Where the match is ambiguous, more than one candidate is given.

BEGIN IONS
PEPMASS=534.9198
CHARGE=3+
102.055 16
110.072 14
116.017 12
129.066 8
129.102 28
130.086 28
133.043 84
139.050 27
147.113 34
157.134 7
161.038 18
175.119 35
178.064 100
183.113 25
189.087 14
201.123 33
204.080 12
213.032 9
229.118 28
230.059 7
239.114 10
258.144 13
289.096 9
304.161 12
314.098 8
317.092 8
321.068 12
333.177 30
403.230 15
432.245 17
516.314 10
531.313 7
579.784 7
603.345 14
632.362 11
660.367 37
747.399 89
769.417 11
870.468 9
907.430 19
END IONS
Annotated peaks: 147.113 = y1 +K | 333.177 = y3 +GQ(deam) | 432.245 = y4 +V | 531.313 = y5 +V | 632.362 = y6 +T | 769.417 = y7 +H | 870.468 = y8 +T | 579.784 = y10^2 +C(cam)Q | 229.118 = b2 +LD | 129.102 = y1-H2O | 130.086 = y1-NH3 | 258.144 = y2-H2O | 201.123 = a2 | 102.055 = immonium E | 110.072 = immonium H | 133.043 = immonium C(cam)
Candidate sequences:
1. LDSEC(cam)QTHTVVGQ(deam)K 98%
Modified residues: carbamidomethylation on C5 and deamidation on Q13; Calculated monoisotopic mass: 1601.7355 Da; Error: +1.3 ppm; Explained intensity: 42%; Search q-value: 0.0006; Source protein: Odorant-binding protein (Obp1f, P08937); Position in protein: 75-88

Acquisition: The specimen is from Rattus norvegicus. Sample details: method: nanoLC-MS/MS, data-dependent acquisition, label-free. The peptides result from digestion with trypsin.